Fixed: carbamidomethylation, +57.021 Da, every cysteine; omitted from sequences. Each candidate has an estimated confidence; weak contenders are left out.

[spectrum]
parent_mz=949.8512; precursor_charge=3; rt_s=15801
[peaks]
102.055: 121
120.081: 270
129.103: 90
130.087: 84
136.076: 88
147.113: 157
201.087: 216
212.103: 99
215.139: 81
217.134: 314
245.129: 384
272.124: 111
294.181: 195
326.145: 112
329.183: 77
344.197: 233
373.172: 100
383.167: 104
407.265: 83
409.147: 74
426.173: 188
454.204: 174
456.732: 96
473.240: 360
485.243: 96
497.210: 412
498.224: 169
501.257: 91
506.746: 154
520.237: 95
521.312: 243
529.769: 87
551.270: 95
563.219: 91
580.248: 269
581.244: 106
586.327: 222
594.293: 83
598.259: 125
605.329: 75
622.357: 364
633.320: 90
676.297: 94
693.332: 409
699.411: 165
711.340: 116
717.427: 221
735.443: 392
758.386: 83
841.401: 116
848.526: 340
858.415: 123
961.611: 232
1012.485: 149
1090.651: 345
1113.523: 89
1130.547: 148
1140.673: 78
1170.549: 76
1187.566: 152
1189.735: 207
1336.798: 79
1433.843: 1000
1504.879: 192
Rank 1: [Carbamyl]-GPNNATLFTAAEIAPFVEILLTNLFK, probability 0.99
Calculated mass: 2846.5218 Da
Error: +3.5 ppm
Cleavages seen: 18 of 25
Taxon: Homo sapiens
Neutral mass: 2846.532 Da
Residues whose order the peaks leave open: G1-N4, T9-I13
What each peak is:
102.06,E immonium
120.08,F immonium
129.10,y1-H2O
130.09,y1-NH3
147.11,y1
201.09,AE internal
212.10,PN internal
215.14,TL internal
217.13,PF-CO internal
245.13,PF internal
272.12,AAE internal
294.18,y2
326.15,PNN internal
329.18,LTN internal
344.20,PFV internal
373.17,TAAE internal
407.27,y3
409.15,b4-NH3
426.17,b4
473.24,PFVE internal
497.21,b5
521.31,y4
580.25,b6-H2O
586.33,PFVEI internal
598.26,b6
605.33,y5-NH3
622.36,y5
693.33,b7-H2O
699.41,PFVEIL internal
711.34,b7
717.43,y12++
735.44,y6
848.53,y7
858.42,b8
961.61,y8
1012.49,b10-H2O
1090.65,y9
1189.74,y10
1336.80,y11
1433.84,y12
1504.88,y13

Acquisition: organism=Homo sapiens. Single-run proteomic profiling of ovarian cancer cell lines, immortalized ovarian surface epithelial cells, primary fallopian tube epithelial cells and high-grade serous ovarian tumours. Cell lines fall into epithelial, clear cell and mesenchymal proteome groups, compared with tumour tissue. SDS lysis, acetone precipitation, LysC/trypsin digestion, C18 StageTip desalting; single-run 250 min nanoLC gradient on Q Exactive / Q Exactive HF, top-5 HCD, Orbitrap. Experimental condition: material: cell line; strain: SNU119. Digestion was done with trypsin. Acquired with HCD fragmentation.